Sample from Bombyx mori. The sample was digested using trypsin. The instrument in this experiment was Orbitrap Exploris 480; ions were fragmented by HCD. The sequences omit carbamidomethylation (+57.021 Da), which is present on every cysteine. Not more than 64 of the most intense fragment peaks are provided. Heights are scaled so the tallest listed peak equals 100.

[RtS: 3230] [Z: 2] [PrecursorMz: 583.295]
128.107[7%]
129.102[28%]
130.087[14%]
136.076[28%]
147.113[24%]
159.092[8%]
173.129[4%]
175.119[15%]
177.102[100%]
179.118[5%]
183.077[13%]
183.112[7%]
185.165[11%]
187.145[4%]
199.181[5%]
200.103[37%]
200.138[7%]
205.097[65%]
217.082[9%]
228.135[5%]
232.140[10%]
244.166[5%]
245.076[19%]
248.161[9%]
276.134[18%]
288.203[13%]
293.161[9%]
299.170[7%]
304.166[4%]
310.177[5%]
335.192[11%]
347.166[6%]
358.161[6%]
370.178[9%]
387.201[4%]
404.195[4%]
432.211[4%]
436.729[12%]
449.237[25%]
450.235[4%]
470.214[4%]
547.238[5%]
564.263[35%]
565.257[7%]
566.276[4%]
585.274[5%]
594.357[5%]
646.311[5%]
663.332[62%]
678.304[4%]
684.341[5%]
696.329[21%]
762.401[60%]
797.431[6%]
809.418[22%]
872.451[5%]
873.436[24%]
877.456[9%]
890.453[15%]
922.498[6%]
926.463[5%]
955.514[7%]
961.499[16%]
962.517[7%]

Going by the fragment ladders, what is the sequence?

Precursor (2+) at m/z 583.295: neutral mass 1164.575 Da.

y-ion series, C-terminus onward, starting at 19.018 (water plus a proton):
y1 147.113: +128.095 = K
y2 248.161: +101.048 = T
y3 335.192: +87.031 = S
y4 449.237: +114.045 = N
y5 564.263: +115.026 = D
y6 663.332: +99.069 = V
y7 762.401: +99.069 = V
y8 890.453: +128.052 = Q
y9 961.499: +71.046 = A
Subtract the last y ion from the whole peptide (MH+): 204.08 = tentatively F + G, order unknown

b series, reading in from the N-terminus, initial value a proton (1.007):
b2 205.097: +204.090 = tentatively F + G, order unknown
b3 276.134: +71.037 = A
b4 404.195: +128.061 = Q

Putting the steps together: {204.090}AQVVDNSTK. This is not a full sequence.

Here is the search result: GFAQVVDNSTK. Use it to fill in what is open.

204.090: GF, 204.090 by calculation
Total: 1164.578 Da calculated, 1164.575 Da from the precursor.

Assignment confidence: 0.99
Marked peaks: 129.102 y1-H2O; 130.087 y1-NH3; 147.113 y1; 177.102 a2; 200.103 AQ internal; 200.138 QV-CO internal; 205.097 b2; 228.135 QV internal; 248.161 y2; 276.134 b3; 299.170 AQV internal; 335.192 y3; 404.195 b4; 432.211 y4-NH3; 436.729 y8-H2O++; 449.237 y4; 547.238 y5-NH3; 564.263 y5; 646.311 y6-NH3; 663.332 y6; 762.401 y7; 872.451 y8-H2O; 873.436 y8-NH3; 890.453 y8; 961.499 y9